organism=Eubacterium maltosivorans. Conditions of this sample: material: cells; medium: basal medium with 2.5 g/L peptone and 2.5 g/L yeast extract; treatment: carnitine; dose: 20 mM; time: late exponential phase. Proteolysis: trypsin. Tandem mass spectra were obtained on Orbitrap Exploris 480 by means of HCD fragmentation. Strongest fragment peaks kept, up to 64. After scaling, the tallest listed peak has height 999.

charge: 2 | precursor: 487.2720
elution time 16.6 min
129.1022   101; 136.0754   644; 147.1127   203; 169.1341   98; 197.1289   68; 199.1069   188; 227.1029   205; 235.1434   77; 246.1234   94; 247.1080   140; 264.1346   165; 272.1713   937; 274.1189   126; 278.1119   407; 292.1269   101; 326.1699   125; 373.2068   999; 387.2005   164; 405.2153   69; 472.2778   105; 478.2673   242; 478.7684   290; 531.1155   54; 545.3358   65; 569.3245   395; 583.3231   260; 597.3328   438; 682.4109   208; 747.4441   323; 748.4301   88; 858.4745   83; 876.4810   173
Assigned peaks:
  147.1127 y1+ +K
  373.2068 y3+ +PE
  472.2778 y4+ +V
  569.3245 y5+ +P
  682.4109 y6+ +L
  292.1269 b2+ +QY
  405.2153 b3+ +L
  129.1022 y1-H2O+
  274.1189 b2-H2O+
  387.2005 b3-H2O+
  583.3231 b5-H2O+
  264.1346 a2+
  478.2673 precursor-H2O++
  169.1341 internal PV-CO
  197.1289 internal PV
  199.1069 internal PE-CO
  227.1029 internal PE
  326.1699 internal VPE
  136.0754 imm. Y
  478.7684 precursor-H2O++ M+1
Possible sequences:
- QYLPVPEK | 99%
Elemental formula: C46H72N10O13
Theoretical neutral mass: 972.5280 Da
Share of listed intensity explained: 62%
From protein: Type I-B CRISPR-associated protein Cas8b/Csh1 (CPZ25_013985, A0A4P9CAB0)
Species: Eubacterium maltosivorans
Measured neutral mass: 972.529 Da
Order taken from the database: Q1-Y2, P6-E7